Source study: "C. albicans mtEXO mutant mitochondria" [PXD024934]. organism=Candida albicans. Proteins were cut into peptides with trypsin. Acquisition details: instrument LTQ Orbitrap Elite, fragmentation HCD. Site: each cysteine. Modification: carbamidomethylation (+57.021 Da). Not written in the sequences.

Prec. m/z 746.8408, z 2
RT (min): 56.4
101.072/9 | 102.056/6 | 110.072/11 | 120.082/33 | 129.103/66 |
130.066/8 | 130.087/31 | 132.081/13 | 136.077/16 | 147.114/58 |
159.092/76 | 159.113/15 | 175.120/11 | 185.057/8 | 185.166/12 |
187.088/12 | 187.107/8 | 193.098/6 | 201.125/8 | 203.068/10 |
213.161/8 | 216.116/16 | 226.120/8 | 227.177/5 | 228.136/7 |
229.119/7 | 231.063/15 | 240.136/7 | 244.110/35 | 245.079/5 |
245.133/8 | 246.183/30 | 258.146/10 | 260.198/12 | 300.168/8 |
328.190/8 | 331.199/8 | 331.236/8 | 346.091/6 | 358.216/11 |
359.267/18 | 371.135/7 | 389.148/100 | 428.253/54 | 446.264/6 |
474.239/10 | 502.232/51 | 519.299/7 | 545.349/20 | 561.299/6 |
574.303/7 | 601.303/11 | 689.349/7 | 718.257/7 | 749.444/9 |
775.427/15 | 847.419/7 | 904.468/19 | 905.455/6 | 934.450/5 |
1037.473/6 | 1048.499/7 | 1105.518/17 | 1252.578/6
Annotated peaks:
y1 147.114
y2 260.198
y3 331.236
y4 446.264
y7 775.427
y8 904.468
y10(2+) 574.303
b2 231.063
b3 346.091
b6 718.257
y1-H2O 129.103
y1-NH3 130.087
y4-H2O 428.253
a2 203.068
imm(E) 102.056
Proposed sequence: DDDDKETLDDAIK
Estimated confidence: confident
Molecular formula: C60H97N15O29; Calculated mass: 1491.6577 Da; Error: +6.3 ppm; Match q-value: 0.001; Source protein: Endoplasmic reticulum chaperone BIP (KAR2, A0A1D8PG96); Measured neutral mass: 1491.667 Da; Termini: one end was not made by the enzyme; Order not fixed by the main ion series: D4-K5, T7-D9